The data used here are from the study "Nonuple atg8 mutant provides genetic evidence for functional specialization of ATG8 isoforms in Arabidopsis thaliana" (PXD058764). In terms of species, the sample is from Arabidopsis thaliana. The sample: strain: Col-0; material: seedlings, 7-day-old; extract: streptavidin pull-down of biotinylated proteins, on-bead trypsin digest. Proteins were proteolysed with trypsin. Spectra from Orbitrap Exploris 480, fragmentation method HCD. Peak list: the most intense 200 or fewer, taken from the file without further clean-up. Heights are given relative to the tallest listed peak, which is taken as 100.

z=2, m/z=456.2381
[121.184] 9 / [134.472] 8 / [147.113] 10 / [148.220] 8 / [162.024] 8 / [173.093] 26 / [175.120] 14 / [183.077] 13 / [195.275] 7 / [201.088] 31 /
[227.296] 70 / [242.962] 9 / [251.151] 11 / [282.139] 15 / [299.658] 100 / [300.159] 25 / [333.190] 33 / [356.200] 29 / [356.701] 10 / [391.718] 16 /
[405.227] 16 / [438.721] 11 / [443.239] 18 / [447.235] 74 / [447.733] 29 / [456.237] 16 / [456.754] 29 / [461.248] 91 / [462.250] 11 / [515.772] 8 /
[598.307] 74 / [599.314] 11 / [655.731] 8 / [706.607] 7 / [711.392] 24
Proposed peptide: EALHQASR
P(correct): 99%
PTMs: none; Formula: C37H62N14O13; Mass error: -0.5 ppm; Intensity explained: 75%; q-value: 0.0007; Source protein: DNA-directed RNA polymerase subunit alpha (rpoA, P56762); Protein positions: 213-220; Neutral mass: 910.462 Da
Interpreted peaks: a2 = 173.09, y1 = 175.12, b2-18 = 183.08, b2 = 201.09, int LH = 251.15, y5^2+ = 299.66, y5^2+ iso1 = 300.16, y3 = 333.19, y6^2+ = 356.20, y6^2+ iso1 = 356.70, y7^2+ = 391.72, y4-18 = 443.24, prec-18^2+ = 447.24, prec-18^2+ iso1 = 447.73, prec^2+ = 456.24, y4 = 461.25, y4 iso1 = 462.25, y5 = 598.31, y5 iso1 = 599.31, y6 = 711.39